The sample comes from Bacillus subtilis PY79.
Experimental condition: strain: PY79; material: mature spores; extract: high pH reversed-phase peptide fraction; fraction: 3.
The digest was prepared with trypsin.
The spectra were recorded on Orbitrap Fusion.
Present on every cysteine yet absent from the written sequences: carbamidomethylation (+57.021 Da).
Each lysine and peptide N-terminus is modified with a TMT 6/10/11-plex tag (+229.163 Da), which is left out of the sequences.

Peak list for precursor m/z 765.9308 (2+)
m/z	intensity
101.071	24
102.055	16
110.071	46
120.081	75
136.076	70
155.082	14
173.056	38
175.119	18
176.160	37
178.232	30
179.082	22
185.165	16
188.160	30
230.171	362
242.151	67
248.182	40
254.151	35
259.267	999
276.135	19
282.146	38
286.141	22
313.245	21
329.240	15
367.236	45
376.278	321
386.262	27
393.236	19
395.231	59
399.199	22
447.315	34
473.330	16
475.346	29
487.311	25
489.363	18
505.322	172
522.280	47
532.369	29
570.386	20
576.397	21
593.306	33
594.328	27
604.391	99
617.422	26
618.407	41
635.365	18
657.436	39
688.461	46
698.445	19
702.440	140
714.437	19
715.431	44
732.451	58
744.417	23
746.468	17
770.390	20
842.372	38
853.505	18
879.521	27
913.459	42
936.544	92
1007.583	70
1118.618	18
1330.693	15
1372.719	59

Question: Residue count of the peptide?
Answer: Its length is 8 residues.

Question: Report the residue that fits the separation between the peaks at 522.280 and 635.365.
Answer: It works out to 113.085, which fits leucine or isoleucine (L/I) (residue mass 113.084).

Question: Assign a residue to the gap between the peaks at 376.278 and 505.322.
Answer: Measured gap 129.044 versus residue mass 129.043: a match to glutamate (E).

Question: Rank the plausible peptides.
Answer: YELYDLEK, 0.90

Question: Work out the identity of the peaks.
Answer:
mz,ion
102.055,immonium E
136.076,immonium Y
230.171,intact tag
376.278,y1
393.236,b1
487.311,y2-H2O
505.322,y2
522.280,b2
618.407,y3
635.365,b3
715.431,y4-H2O
913.459,b5

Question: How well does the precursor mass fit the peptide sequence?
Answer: +5.7 ppm, based on a calculated m/z of 765.9264.

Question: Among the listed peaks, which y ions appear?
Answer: y1, y2 and y3.

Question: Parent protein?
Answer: UPF0750 membrane protein YitT (yitT, P39803), residues 247 to 254.

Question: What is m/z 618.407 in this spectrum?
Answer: You are looking at y3 at m/z 618.407, which corresponds to the last 3 residues (LEK), charge 1+.